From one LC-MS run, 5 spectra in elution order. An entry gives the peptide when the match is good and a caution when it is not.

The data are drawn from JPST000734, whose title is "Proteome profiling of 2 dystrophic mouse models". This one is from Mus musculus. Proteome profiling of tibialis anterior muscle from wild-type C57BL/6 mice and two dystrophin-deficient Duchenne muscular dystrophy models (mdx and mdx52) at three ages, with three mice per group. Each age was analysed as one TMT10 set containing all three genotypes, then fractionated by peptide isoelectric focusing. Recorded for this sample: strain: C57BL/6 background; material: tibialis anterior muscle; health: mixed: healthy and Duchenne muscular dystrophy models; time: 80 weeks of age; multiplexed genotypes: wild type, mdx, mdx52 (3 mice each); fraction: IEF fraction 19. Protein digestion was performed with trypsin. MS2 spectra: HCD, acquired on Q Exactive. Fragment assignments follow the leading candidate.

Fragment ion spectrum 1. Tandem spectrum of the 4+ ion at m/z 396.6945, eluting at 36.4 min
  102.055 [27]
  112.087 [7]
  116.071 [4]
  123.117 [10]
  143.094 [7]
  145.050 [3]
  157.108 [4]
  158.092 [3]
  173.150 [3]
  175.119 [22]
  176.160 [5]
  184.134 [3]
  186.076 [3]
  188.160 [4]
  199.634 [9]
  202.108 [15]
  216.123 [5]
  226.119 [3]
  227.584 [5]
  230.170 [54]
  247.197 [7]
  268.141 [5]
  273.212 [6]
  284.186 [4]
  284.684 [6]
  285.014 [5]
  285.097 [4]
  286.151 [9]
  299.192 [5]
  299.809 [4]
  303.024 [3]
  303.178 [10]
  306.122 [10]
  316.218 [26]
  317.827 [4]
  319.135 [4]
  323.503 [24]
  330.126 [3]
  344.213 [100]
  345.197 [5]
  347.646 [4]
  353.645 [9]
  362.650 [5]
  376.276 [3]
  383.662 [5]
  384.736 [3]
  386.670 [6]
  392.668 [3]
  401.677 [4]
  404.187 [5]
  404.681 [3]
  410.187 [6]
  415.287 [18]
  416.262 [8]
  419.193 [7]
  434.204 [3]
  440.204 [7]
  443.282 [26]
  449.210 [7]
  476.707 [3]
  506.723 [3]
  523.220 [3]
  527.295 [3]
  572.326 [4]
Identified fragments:
* 102.055 = E immonium
* 112.087 = R-NH3 immonium
* 157.108 = y1-H2O
* 158.092 = y1-NH3
* 175.119 = y1
* 230.170 = whole tag
* 286.151 = y2-NH3
* 303.178 = y2
* 316.218 = a1
* 344.213 = b1
* 383.662 = y7-H2O^2
* 392.668 = y7^2
* 415.287 = a2
* 416.262 = y3
* 440.204 = y8-H2O^2
* 443.282 = b2
* 449.210 = y8^2
* 506.723 = y9^2
* 572.326 = b3
Suggested sequence: [TMT6plex]-NVEDLSGGELQR plus a calcium ion in place of two protons (+37.947 Da), site not determined
Assignment confidence: probable, 90%

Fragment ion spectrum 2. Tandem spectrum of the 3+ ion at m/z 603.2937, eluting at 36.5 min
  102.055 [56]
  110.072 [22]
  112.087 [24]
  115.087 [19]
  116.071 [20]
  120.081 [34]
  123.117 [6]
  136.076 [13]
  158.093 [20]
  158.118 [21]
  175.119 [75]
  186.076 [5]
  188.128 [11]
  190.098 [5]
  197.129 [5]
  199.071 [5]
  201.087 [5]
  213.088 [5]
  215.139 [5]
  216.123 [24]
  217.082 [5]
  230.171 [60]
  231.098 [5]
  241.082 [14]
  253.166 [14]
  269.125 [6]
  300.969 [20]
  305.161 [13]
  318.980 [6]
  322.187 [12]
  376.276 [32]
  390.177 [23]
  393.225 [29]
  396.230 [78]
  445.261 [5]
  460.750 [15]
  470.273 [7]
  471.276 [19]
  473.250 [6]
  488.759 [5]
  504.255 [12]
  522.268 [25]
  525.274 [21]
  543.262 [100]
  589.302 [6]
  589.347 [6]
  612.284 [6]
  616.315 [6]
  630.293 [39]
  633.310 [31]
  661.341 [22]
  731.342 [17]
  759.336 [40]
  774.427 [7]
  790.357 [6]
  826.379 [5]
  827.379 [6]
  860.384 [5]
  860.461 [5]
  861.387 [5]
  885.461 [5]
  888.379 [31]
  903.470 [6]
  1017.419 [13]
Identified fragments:
* 102.055 = E immonium
* 112.087 = R-NH3 immonium
* 120.081 = F immonium
* 158.093 = y1-NH3
* 175.119 = y1
* 199.071 = internal TD-H2O
* 201.087 = internal EA
* 217.082 = internal TD
* 230.171 = whole tag
* 305.161 = y2-NH3
* 322.187 = y2
* 393.225 = y3
* 396.230 = y6^2
* 460.750 = y7^2
* 470.273 = internal IREA
* 504.255 = y4-H2O
* 522.268 = y4
* 525.274 = y8^2
* 543.262 = b3
* 612.284 = b4-H2O
* 630.293 = b4
* 633.310 = y10^2
* 661.341 = y5-NH3
* 731.342 = a5
* 759.336 = b5
* 774.427 = y6-NH3
* 860.384 = a6
* 861.387 = a6+i
* 888.379 = b6
* 903.470 = y7-NH3
* 1017.419 = b7
Suggested sequence: [TMT6plex]-D[Dehydrated]TDSEEEIREAFR
Assignment confidence: uncertain, 40%
Lower-ranked matches: [TMT6plex]-DTD[Dehydrated]SEEEIREAFR - uncertain, 40%; [TMT6plex]-DT[Dehydrated]DSEEEIREAFR - outside chance, 5%

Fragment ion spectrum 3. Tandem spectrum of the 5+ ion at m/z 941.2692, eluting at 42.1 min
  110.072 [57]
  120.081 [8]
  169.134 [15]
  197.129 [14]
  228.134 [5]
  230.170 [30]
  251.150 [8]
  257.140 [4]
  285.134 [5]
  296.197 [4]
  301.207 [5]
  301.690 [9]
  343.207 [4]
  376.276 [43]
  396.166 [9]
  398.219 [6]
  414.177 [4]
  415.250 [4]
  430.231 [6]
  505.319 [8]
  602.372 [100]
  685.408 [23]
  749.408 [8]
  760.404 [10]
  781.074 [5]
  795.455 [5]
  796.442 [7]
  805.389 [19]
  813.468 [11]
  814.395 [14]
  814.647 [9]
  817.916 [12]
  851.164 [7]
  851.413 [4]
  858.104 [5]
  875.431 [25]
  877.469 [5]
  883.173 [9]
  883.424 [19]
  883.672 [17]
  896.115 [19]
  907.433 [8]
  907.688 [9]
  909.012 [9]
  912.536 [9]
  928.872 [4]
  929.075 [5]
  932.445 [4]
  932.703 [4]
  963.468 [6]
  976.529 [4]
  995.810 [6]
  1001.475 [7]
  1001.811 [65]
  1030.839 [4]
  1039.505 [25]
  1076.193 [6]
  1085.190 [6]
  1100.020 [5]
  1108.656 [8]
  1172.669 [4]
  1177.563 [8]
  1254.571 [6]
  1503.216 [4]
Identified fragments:
* 110.072 = H immonium
* 120.081 = F immonium
* 169.134 = internal PV-CO
* 197.129 = internal PV
* 228.134 = internal VQ
* 230.170 = whole tag
* 251.150 = internal IH
* 257.140 = internal HF-CO
* 285.134 = internal HF
* 296.197 = internal PVV
* 301.207 = b1
* 301.690 = y3^2
* 376.276 = y1
* 396.166 = internal HFE-H2O
* 398.219 = internal IHF
* 414.177 = internal HFE
* 415.250 = b2
* 430.231 = y5-H2O^2
* 505.319 = y2
* 602.372 = y3
* 685.408 = y4-CH4SO
* 749.408 = y4
* 760.404 = b10^2
* 781.074 = b15^3
* 805.389 = b6
* 813.468 = y5-CH4SO
* 817.916 = b11^2
* 875.431 = b12^2
* 877.469 = y5
* 896.115 = b18^3
* 912.536 = y6-CH4SO
* 963.468 = b20^3
* 976.529 = y6
* 1001.811 = b21^3
* 1039.505 = b22^3
* 1085.190 = b23^3
* 1108.656 = y8-CH4SO
Suggested sequence: [TMT6plex]-ANTSSDLEK[TMT6plex]DDDAYK[TMT6plex]TEDSDDIHFEPVVQM[Oxidation]PEK[TMT6plex] via the M+1 peak
Assignment confidence: secure, 99%

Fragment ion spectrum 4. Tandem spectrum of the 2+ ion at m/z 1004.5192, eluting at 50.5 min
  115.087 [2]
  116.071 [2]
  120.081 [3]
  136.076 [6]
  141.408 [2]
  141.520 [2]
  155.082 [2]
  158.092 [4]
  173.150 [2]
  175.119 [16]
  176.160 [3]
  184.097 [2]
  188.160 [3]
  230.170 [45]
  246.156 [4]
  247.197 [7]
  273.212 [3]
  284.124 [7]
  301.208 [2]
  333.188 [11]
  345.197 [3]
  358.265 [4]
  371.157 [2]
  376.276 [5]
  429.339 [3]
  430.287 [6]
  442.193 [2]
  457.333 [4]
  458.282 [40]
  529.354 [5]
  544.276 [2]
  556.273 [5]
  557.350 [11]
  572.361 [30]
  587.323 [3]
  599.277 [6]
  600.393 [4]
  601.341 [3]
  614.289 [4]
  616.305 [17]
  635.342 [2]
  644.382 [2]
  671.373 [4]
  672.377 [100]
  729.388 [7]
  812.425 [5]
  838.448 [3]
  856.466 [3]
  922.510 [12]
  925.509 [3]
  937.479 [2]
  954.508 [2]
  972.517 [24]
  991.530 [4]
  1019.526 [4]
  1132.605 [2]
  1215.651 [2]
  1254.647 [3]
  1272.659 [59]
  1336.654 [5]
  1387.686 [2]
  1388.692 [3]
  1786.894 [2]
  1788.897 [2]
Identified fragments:
* 136.076 = Y immonium
* 155.082 = internal PG
* 158.092 = y1-NH3
* 175.119 = y1
* 230.170 = whole tag
* 246.156 = y2
* 284.124 = internal PGE
* 333.188 = y3
* 371.157 = internal PGES
* 430.287 = a1
* 442.193 = internal PGESA
* 458.282 = b1
* 529.354 = a2
* 557.350 = b2
* 599.277 = y6-NH3
* 616.305 = y6
* 644.382 = a3
* 672.377 = b3
* 729.388 = y7
* 812.425 = y8-CH4SO
* 838.448 = b5-H2O
* 856.466 = b5
* 925.509 = y9-CH4SO
* 972.517 = precursor-CH4SO^2
* 991.530 = a6
* 1019.526 = b6
* 1132.605 = b7
* 1215.651 = b8-CH4SO
* 1272.659 = y12-CH4SO
* 1336.654 = y12
* 1387.686 = y13-CH4SO
* 1388.692 = y13-CH4SO+i
Suggested sequence: [TMT6plex]-K[Succinyl]VDPSYLM[Oxidation]LPGESAR
Assignment confidence: probable, 90%

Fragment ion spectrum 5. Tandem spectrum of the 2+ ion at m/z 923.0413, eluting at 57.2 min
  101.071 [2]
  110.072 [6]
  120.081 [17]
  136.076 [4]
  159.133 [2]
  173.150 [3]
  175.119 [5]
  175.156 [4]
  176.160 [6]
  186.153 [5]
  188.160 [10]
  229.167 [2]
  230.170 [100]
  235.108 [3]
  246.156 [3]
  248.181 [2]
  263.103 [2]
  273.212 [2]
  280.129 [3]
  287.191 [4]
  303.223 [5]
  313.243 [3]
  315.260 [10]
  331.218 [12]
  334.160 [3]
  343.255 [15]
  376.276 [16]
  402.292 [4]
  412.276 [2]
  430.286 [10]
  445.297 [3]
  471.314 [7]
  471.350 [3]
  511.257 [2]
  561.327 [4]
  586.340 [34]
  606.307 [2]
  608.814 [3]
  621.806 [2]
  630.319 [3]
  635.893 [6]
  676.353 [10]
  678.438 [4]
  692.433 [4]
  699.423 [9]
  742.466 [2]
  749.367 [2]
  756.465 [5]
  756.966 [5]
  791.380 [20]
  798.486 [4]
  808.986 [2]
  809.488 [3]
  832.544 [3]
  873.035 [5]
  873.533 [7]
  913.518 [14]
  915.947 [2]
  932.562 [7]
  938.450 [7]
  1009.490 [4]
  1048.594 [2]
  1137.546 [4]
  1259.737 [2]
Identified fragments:
* 101.071 = Q immonium
* 230.170 = whole tag
* 315.260 = a1
* 343.255 = b1
* 376.276 = y1
* 445.297 = y2-H2O
* 471.314 = b2
* 586.340 = b3
* 699.423 = b4
* 798.486 = b5
* 913.518 = b6
* 932.562 = y5
* 1259.737 = y8
Suggested sequence: [TMT6plex]-LQDLVDK[Succinyl]LQSK[TMT6plex]
Assignment confidence: probable, 90%